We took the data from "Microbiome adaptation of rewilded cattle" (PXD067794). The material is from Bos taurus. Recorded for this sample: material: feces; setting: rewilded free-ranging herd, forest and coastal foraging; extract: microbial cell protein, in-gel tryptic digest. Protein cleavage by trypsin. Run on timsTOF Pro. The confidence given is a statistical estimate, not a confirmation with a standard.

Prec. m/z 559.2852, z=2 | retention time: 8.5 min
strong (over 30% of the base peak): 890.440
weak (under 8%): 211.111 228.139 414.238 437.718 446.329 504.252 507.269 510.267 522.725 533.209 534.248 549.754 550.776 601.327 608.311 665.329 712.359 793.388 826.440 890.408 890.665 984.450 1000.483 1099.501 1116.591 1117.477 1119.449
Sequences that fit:
#1 VQPQGNIM(ox)SK | 90%
Modifications: oxidation on M8; Elemental formula: C46H80N14O16S; Calculated mass: 1116.5597 Da; Precursor mass error: -3.5 ppm; Share of listed intensity explained: 77%; Bonds covered: 4 of 9; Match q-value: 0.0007
Fragment annotation:
510.267,b5
550.776,p-NH3^2
601.327,y6-CH4SO
608.311,y5
665.329,y6
793.388,y7
826.440,y8-CH4SO
890.440,y8
1000.483,y9-H2O